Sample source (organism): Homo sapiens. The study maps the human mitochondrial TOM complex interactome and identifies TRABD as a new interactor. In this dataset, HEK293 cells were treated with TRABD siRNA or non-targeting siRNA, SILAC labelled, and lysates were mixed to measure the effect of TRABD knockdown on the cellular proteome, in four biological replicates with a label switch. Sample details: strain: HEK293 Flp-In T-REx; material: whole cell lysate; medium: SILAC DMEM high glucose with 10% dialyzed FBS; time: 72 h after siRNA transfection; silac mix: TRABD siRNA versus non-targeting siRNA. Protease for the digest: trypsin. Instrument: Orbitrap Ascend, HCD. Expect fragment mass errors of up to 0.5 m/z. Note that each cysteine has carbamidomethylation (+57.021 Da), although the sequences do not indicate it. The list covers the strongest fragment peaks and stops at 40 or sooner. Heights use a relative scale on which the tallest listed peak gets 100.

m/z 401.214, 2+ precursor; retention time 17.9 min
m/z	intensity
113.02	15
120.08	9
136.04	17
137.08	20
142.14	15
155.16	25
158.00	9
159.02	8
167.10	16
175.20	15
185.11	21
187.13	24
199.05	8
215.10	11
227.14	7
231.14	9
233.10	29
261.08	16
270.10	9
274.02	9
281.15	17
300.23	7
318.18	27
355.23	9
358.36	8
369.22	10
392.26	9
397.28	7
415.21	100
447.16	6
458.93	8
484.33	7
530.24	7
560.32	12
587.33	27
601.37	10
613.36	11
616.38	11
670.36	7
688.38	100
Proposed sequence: ITGDPYK(+8.01), probability 0.99
Chemical formula: C30[13C]6H56N6[15N]2O12
Theoretical neutral mass: 800.4160 Da
Intensity explained: 58%
Bond coverage: 6 of 6
Protein match: Far upstream element-binding protein 1 (FUBP1, Q96AE4)
Position in protein: 237-243
Observed mass: 800.413 Da
Peaks accounted for: 155.16 -> y1, 318.18 -> y2, 415.21 -> y3, 530.24 -> y4, 587.33 -> y5, 688.38 -> y6, 215.10 -> b2, 484.33 -> b5, 137.08 -> y1-H2O, 300.23 -> y2-H2O, 397.28 -> y3-H2O, 670.36 -> y6-H2O, 369.22 -> b4-H2O, 187.13 -> a2, 392.26 -> precursor-H2O^2, 136.04 -> imm. Y